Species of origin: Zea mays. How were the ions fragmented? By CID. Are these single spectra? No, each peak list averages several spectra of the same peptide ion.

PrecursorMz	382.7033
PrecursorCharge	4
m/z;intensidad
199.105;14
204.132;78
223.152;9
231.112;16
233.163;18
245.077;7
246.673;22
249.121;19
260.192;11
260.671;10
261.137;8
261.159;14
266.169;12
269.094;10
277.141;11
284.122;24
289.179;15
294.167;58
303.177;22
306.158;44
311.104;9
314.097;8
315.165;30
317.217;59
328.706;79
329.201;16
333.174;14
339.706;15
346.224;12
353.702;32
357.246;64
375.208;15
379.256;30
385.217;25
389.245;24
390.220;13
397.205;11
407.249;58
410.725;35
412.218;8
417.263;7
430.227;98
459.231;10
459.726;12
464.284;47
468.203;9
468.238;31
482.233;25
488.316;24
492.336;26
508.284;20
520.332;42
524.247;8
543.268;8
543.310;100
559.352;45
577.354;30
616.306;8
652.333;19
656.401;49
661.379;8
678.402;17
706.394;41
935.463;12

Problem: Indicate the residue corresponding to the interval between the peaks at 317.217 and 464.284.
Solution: The step is 147.067; phenylalanine (F) has residue mass 147.068 and matches it.

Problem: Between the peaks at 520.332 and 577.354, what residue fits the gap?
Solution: It works out to 57.022, which fits glycine (G) (residue mass 57.021).

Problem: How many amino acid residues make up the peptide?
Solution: Number of residues: 13.

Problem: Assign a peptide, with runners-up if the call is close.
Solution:
* RHIIGENDEFIGK, probability 0.99

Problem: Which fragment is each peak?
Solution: y2 = 204.13, y3 = 317.22, y4 = 464.28, b2 = 294.17, b3 = 407.25, b4 = 520.33, b4^2+ = 260.67, b5 = 577.35, b5^2+ = 289.18, b6 = 706.39, b6^2+ = 353.70, b7^2+ = 410.73, b8 = 935.46, b8^2+ = 468.24, b2-NH3 = 277.14, b3-NH3 = 390.22, b8-H2O^2+ = 459.23, b8-NH3^2+ = 459.73, b9-NH3^2+ = 524.25, a2 = 266.17, a3 = 379.26, a4 = 492.34, a6 = 678.40, int FI-CO = 233.16, int DE = 245.08, int FI = 261.16

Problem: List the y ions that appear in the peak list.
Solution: y2, y3 and y4.

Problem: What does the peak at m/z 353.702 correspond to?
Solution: That's b6^2+ at m/z 353.702, in other words the first 6 residues (RHIIGE), charge 2+.

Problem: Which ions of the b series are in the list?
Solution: b2, b3, b4, b5, b6, b7 and b8.